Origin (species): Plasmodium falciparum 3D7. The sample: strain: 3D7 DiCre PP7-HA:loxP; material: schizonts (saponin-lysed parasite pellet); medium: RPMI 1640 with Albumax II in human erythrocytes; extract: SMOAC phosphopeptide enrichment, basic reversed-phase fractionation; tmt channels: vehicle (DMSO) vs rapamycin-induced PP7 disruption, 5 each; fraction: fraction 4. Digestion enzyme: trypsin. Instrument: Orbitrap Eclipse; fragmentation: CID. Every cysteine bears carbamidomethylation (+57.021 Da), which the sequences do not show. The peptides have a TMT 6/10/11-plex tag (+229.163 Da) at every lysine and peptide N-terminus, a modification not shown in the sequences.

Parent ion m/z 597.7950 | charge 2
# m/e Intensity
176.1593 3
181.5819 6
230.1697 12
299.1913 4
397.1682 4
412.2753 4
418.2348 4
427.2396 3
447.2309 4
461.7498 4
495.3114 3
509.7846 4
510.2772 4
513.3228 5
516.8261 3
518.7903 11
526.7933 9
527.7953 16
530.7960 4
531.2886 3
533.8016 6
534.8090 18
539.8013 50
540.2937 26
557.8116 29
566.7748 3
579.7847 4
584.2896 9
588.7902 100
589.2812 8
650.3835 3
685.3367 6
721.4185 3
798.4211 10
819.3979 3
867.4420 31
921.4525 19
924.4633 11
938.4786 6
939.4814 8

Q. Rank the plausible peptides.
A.
1) S[+79.9663]LTHANSR | 0.99

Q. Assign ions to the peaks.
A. 447.2309: y4; 584.2896: y5; 685.3367: y6; 798.4211: y7; 397.1682: b1; 819.3979: b5; 412.2753: b2-H3PO4; 513.3228: b3-H3PO4; 650.3835: b4-H3PO4; 721.4185: b5-H3PO4; 418.2348: b6-H3PO4 2+; 461.7498: b7-H3PO4 2+; 588.7902: prec-H2O 2+; 589.2812: prec-NH3 2+; 230.1697: whole tag